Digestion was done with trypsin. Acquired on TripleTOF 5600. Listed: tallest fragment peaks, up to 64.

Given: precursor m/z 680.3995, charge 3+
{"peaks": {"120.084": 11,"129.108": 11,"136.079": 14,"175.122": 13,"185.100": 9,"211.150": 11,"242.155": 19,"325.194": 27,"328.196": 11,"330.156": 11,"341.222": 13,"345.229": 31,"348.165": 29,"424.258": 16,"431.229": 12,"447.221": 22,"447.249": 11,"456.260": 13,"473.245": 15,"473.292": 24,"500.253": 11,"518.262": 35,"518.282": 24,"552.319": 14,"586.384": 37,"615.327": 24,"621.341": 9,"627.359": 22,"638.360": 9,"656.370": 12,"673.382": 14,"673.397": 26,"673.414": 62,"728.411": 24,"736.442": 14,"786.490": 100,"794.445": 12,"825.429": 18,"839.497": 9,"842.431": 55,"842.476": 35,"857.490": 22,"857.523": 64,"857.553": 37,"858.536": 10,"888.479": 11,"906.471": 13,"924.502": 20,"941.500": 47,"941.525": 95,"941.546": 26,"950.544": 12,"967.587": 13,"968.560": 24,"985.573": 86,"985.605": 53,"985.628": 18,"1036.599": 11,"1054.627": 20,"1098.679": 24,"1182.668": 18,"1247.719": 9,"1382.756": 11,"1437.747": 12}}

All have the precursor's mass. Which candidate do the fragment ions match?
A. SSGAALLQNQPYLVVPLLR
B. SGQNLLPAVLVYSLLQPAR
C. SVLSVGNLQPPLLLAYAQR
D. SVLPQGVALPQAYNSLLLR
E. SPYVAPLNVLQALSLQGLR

It's E: SPYVAPLNVLQALSLQGLR. Matched ions (b and y): 2 for A, 2 for B, 1 for C, 1 for D and 14 for E.

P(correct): 99%
Fragment matches:
786.490	y7
985.573	y9
857.523	y8
842.431	b8
941.500	b9
518.262	b5
345.229	y3
673.397	y6
473.292	y4
615.327	b6
728.411	b7
968.560	y9-NH3
1098.679	y10
447.221	b4
924.502	b9-NH3
1182.668	b11
825.429	b8-NH3
424.258	int PLNV
136.079	Y immonium
175.122	y1
456.260	y4-NH3
967.587	y9-H2O
341.222	int VLQ
431.229	int PYVA
656.370	y6-NH3
500.253	b5-H2O
1036.599	b10-H2O
328.196	y3-NH3
839.497	y8-H2O